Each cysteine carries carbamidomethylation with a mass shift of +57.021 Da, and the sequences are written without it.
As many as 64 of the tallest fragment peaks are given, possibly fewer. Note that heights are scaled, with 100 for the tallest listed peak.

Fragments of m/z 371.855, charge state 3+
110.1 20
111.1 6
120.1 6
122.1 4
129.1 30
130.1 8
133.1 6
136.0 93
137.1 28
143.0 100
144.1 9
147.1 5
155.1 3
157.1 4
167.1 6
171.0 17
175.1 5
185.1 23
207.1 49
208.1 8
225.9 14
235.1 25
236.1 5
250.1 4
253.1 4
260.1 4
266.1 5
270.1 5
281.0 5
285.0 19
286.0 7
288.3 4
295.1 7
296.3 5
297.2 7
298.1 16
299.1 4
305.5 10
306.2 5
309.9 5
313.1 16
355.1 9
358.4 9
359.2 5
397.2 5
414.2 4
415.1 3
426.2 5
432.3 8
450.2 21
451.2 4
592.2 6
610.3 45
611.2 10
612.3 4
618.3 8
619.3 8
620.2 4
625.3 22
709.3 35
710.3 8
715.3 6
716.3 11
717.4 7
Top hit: GLAYVCHQR(+10) (99%)
Mods: a heavy SILAC label on R9
Chemical formula: C41[13C]6H74N12[15N]4O13S
Theoretical neutral mass: 1112.5425 Da
Matched intensity: 49%
Protein match: Glutamine--tRNA ligase (QARS1, P47897)
Position in protein: 353-361
Precursor neutral mass: 1112.543 Da
Order taken from the database: G1-L2, A3-Y4
Ions assigned:
| m/z | ion |
|---|---|
| 110.1 | H immonium |
| 136.0 | Y immonium |
| 143.0 | a2+ |
| 171.0 | b2+ |
| 185.1 | y1+ |
| 295.1 | y2-H2O+ |
| 305.5 | y4++ |
| 313.1 | y2+ |
| 355.1 | y5++ |
| 450.2 | y3+ |
| 451.2 | y3+ 13C |
| 610.3 | y4+ |
| 611.2 | y4+ 13C |
| 709.3 | y5+ |
| 710.3 | y5+ 13C |

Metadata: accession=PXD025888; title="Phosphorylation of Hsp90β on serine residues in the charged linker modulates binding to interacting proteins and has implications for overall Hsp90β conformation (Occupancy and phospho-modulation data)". Derived from Homo sapiens. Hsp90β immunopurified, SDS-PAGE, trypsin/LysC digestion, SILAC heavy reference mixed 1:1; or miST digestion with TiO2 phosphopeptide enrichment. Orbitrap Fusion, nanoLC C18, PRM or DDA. The peptides were measured on Orbitrap Fusion. The fragment scans are low resolution (about ±0.5 m/z).